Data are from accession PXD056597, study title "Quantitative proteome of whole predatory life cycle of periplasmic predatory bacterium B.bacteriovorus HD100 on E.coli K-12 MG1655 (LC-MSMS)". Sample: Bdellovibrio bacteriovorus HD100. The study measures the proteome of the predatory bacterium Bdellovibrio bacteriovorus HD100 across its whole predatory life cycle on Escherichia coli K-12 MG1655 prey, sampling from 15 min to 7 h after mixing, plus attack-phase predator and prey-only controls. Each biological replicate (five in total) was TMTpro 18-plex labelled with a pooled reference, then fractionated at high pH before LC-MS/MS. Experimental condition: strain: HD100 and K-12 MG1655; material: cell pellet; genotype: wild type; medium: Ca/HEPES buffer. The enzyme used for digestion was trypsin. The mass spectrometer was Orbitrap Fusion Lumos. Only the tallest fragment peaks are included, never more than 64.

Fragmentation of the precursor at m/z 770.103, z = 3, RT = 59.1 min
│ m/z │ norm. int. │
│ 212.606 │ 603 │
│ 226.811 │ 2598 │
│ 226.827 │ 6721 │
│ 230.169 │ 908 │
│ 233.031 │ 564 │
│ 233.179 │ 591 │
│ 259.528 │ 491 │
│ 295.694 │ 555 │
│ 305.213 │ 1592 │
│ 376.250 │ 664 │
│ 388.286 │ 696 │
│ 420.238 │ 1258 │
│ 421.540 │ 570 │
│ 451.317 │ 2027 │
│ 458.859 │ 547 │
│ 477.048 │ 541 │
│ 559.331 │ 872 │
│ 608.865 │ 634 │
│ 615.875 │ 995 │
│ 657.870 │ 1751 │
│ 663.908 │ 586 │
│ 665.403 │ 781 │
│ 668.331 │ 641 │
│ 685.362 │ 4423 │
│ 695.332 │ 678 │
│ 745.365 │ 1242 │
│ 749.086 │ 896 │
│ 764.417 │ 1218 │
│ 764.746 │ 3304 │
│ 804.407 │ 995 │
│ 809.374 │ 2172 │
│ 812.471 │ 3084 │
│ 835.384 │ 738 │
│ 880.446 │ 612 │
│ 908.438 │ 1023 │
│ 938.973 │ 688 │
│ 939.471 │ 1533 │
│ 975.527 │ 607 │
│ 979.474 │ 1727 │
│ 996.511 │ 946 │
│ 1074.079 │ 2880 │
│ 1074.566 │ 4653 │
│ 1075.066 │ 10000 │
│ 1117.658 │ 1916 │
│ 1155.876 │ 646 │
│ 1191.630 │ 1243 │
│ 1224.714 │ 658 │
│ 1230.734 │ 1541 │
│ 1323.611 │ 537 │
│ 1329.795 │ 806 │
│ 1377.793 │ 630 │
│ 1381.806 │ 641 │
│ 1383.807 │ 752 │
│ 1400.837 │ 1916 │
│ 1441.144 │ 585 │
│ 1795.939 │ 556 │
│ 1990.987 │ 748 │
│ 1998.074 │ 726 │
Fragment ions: y6 (685.362) | y7 +K[+304.2071] (1117.658) | y7²⁺ (559.331) | y8 +I (1230.734) | y8²⁺ (615.875) | y9 +V (1329.795) | y9²⁺ (665.403) | y10 +A (1400.837) | b1 +[+304.2071]-D (420.238) | b4 +SMG (695.332) | b5 +N (809.374) | b6 +V (908.438) | b7 +A (979.474) | b9 +VI (1191.630) | b10²⁺ +K[+304.2071] (812.471) | y6-NH3 (668.331) | y10-NH3 (1383.807) | a6 (880.446) | precursor-NH3³⁺ (764.417) | intact tag (305.213)
Shortlist:
* [+304.2071]-DSMGNVAVIK[+304.2071]PGEVQR (99%)
PTMs: a TMTpro tag on the N-terminus and a TMTpro tag on K10
Elemental formula: C87[13C]14H172N24[15N]4O30S
Explained intensity: 35%
Cleavages seen: 8 of 15
Protein's organism: Bdellovibrio bacteriovorus
Neutral mass: 2307.287 Da